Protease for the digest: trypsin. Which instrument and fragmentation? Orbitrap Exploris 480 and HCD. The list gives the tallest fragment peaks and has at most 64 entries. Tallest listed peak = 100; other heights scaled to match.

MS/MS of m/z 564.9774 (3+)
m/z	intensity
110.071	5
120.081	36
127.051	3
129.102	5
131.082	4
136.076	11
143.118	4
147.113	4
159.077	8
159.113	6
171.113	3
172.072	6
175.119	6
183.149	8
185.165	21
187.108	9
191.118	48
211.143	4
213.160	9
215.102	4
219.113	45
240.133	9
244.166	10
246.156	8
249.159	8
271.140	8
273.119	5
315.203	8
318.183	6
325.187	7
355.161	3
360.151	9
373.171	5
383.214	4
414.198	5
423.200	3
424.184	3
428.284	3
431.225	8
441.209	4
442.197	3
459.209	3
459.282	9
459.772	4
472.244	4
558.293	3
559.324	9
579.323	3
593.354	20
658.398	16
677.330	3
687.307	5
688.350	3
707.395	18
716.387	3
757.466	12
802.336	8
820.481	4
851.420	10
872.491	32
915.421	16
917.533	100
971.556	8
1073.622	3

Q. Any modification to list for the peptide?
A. No, nothing to report.

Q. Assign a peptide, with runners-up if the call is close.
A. {"AFVSTNGVPINPLHAR": 0.99}

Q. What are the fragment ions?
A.
917.533  y8
191.118  a2
219.113  b2
120.081  imm F
593.354  y5
707.395  y6
187.108  int VS
360.151  int STNG
246.156  y2
271.140  int NGV
183.149  int PI-CO
325.187  int PIN
175.119  y1
318.183  b3
172.072  int NG
159.113  int VS-CO
110.071  imm H
273.119  int TNG
211.143  int PI
383.214  y3
820.481  y7
1073.622  y10
677.330  b7
Probable co-eluting peptide: ASVDVVMIAPK/2 at m/z 565.32, with y1 147.113, b2 159.077, y2 244.166, y3 315.203, b4 373.171, y4 428.284, b5 472.244, y5 559.324, y6 658.398, y7 757.466, y8 872.491, y9 971.556